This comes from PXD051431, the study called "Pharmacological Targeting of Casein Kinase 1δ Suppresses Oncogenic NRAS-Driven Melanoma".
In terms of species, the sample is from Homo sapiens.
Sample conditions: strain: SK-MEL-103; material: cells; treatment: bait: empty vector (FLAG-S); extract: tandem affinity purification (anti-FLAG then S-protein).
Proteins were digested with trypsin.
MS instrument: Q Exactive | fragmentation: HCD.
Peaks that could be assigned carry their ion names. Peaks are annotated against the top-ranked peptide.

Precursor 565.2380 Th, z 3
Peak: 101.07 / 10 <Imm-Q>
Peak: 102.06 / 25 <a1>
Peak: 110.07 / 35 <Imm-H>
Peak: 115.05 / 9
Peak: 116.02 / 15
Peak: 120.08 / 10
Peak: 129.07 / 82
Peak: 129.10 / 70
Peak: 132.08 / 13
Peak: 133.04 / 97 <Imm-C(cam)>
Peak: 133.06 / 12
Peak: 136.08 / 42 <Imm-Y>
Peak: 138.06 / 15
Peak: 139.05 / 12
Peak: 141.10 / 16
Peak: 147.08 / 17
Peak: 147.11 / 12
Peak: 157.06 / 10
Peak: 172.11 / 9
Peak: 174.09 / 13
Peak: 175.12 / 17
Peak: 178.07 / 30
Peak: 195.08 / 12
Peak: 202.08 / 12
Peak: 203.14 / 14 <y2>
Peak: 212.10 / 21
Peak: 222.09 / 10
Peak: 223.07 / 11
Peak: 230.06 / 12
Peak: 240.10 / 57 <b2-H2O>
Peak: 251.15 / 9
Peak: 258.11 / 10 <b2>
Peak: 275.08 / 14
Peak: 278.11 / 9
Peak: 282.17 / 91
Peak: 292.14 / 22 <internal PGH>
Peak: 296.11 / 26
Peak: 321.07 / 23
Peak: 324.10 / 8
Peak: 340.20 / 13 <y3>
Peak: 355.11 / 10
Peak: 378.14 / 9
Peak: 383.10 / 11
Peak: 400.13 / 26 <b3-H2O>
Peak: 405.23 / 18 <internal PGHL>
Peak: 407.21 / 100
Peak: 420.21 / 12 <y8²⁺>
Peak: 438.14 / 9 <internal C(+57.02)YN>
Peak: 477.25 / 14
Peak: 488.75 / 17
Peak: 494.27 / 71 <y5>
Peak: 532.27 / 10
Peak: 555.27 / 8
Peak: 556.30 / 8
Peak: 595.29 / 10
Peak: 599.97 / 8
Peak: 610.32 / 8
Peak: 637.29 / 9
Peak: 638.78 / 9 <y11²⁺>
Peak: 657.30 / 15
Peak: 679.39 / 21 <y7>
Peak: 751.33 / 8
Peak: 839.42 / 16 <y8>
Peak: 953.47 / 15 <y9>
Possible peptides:
* EQC(+57.02)C(+57.02)YNC(+57.02)GKPGHLA | very strong
Molecular formula: C68H104N22O23S3
Mass error: +6.8 ppm
Intensity explained: 38%
Bonds covered: 8 of 13
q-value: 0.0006
From protein: CCHC-type zinc finger nucleic acid binding protein (CNBP, P62633)
Observed mass: 1692.692 Da
Order taken from the database: E1-Q2, C4-Y5, G8-K9, P10-G11, L13-A14